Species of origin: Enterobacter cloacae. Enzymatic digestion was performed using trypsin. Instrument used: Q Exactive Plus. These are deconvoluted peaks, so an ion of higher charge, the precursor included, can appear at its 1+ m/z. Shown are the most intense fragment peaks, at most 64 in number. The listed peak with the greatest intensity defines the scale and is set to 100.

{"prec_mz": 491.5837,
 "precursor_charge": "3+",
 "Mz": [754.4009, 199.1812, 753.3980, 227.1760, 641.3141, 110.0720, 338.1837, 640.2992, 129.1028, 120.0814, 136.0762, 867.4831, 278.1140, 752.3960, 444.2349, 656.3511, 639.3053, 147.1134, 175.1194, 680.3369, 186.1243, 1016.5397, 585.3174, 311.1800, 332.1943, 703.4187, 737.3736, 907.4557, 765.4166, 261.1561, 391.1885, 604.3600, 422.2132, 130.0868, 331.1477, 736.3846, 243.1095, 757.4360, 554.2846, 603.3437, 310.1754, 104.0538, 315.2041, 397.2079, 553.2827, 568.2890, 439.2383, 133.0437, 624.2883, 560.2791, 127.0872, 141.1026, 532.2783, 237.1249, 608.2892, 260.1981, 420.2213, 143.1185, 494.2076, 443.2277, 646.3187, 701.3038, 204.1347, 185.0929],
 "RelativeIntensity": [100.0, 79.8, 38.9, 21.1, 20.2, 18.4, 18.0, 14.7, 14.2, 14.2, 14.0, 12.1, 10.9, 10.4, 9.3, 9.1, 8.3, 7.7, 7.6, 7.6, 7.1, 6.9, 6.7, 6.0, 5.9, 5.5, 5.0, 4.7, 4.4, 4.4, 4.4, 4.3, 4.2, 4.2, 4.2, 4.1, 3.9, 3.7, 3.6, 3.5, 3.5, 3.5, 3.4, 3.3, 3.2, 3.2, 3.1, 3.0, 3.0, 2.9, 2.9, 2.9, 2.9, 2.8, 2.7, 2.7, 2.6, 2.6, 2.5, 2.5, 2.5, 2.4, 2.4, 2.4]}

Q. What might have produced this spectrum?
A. RWLEAHNIDYR [0.99]

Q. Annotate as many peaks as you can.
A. 110.0720: Imm-H; 136.0762: Imm-Y; 175.1194: y1; 338.1837: y2; 397.2079: b6(2+); 568.2890: b9(2+); 585.3174: b4; 641.3141: b10-17(2+); 656.3511: b5; 680.3369: y5; 907.4557: b7

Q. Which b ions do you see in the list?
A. b4, b5, b6, b7 and b9.